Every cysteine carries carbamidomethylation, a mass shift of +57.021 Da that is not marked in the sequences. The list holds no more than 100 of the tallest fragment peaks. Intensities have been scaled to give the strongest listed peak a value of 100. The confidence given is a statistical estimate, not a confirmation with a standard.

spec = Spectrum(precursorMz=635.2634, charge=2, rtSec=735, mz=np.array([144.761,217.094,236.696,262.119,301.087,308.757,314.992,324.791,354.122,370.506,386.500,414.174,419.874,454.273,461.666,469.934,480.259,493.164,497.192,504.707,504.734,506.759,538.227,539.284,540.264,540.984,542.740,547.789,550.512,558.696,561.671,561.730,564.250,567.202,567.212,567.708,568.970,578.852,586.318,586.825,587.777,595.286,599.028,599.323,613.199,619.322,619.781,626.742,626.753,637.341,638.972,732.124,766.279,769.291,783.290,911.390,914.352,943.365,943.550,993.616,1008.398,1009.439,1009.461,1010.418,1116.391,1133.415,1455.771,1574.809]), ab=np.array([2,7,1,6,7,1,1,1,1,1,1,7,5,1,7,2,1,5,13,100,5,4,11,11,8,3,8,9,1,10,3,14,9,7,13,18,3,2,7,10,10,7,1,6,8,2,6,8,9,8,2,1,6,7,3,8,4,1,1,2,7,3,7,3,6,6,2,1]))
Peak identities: b2 (262.119), y7++ (504.707), y4 (540.264), y8++ (561.730), precursor-NH3++ (626.753), y5-NH3 (766.279), y5 (783.290), y7 (1008.398)
Ranked matches:
1. FNPQY[Phospho]HNNR: 99%
Modified residues: phosphorylation on Y5
Formula: C52H73N18O18P
Monoisotopic mass: 1268.5088 Da
Precursor mass error: +2.7 ppm
Cleavages seen: 4 of 8
Species: Homo sapiens
Residues whose order the peaks leave open: P3-Q4, H6-R9

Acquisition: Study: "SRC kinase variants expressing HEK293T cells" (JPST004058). The biological material was derived from Homo sapiens. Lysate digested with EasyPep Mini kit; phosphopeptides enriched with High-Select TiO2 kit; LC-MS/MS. Conditions of this sample: strain: HEK293T; material: cell lysate; extract: TiO2 phosphopeptide enrichment. The enzyme used for digestion was trypsin.